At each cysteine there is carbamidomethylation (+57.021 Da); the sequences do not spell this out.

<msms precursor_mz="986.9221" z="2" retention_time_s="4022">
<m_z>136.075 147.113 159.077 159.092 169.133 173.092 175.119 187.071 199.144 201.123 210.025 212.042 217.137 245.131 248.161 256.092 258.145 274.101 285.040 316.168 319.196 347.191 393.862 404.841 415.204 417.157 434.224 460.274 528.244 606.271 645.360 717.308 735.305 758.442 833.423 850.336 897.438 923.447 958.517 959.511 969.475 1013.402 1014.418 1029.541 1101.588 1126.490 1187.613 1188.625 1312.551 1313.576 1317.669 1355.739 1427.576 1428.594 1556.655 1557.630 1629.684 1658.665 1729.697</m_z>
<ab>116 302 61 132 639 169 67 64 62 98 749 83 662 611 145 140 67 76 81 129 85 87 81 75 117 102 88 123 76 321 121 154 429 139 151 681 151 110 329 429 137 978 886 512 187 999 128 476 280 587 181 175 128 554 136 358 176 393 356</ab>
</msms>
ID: LMATEDWLYDEGDDATK, 0.90
Elemental formula: C85H125N19O33S
Calculated mass: 1971.8408 Da
Explained intensity: 43%
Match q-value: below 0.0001
Protein match: Heat shock protein Hsp88 (SMACR_01721, A0A8S8ZYJ1)
Residues: 609-625
Neutral mass: 1971.830 Da
Order not shown by the fragments: L1-M2, G12-D13
Assignments:
immonium Y: 136.075
y1: 147.113
EG-CO internal: 159.077
immonium W: 159.092
AT internal: 173.092
EG internal: 187.071
a2: 217.137
b2: 245.131
y2: 248.161
b3: 316.168
y3: 319.196
y8-NH3++: 417.157
y4: 434.224
b5-H2O: 528.244
y6: 606.271
y7-H2O: 717.308
y7: 735.305
y8: 850.336
y9: 1013.402
y10: 1126.490
y11: 1312.551
y12: 1427.576
y13: 1556.655

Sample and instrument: In terms of species, the sample is from Sordaria macrospora. The sample: strain: R19027 (wild type); genotype: wild type; genome: PRJNA391581; material: mycelium; time: 7 days; medium: BMM liquid medium; method: trypsin digestion, pH 8. The protease used was trypsin.